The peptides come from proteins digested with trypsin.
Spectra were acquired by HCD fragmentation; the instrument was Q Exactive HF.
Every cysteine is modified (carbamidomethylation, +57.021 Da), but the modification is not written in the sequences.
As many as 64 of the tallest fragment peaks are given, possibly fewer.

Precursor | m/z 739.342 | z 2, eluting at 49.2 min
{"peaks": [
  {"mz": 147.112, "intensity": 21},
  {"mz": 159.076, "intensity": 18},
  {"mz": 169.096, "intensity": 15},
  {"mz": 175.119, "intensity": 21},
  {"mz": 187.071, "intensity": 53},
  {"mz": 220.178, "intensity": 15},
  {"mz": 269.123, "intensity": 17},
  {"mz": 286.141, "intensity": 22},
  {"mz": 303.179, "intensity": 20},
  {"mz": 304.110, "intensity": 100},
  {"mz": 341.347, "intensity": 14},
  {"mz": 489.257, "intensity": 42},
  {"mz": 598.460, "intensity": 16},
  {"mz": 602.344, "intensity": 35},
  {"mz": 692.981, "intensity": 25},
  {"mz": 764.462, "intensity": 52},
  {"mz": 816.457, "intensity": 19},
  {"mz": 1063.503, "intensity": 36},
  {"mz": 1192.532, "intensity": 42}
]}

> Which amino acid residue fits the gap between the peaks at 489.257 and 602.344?
It works out to 113.087, which fits leucine or isoleucine (L/I) (residue mass 113.084).

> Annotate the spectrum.
175.119 → y1 +R
303.179 → y2 +Q
489.257 → y3 +W
602.344 → y4 +I
1063.503 → y8
1192.532 → y9 +E
187.071 → b2 +DA
286.141 → b3 +V
159.076 → a2

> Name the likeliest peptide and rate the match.
DAVECSDVIWQR
Probability correct: 99%

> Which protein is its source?
LanC-like protein 2 (LANCL2, A0AAF6DMH4), residues 341 to 352.

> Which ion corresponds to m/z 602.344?
m/z 602.344 is assigned as y4, that is, the last 4 residues (IWQR), charge 1+.

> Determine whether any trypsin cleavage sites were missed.
There are none.

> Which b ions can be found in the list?
b2 and b3.